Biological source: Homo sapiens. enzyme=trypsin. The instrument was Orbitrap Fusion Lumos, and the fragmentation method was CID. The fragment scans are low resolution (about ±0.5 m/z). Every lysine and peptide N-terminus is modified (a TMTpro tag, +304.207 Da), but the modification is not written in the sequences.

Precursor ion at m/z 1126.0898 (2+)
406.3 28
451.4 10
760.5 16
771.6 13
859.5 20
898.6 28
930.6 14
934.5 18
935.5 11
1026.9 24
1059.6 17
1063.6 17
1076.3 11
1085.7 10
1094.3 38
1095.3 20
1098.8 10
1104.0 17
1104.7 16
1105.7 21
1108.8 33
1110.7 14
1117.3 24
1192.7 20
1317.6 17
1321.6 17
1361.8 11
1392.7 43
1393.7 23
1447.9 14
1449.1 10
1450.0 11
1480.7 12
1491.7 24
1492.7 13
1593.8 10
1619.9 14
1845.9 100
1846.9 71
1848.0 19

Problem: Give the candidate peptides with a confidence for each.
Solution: {"TPEQVAEEEYLLQELR": 0.99}

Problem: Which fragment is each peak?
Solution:
- 406.3: b1
- 760.5: b4
- 771.6: y6
- 859.5: b5
- 930.6: b6
- 934.5: y7
- 935.5: y7 iso1
- 1059.6: b7
- 1063.6: y8
- 1117.3: prec-H2O(2+)
- 1192.7: y9
- 1317.6: b9
- 1321.6: y10
- 1392.7: y11
- 1393.7: y11 iso1
- 1480.7: b10
- 1491.7: y12
- 1492.7: y12 iso1
- 1593.8: b11
- 1619.9: y13
- 1845.9: y15
- 1846.9: y15 iso1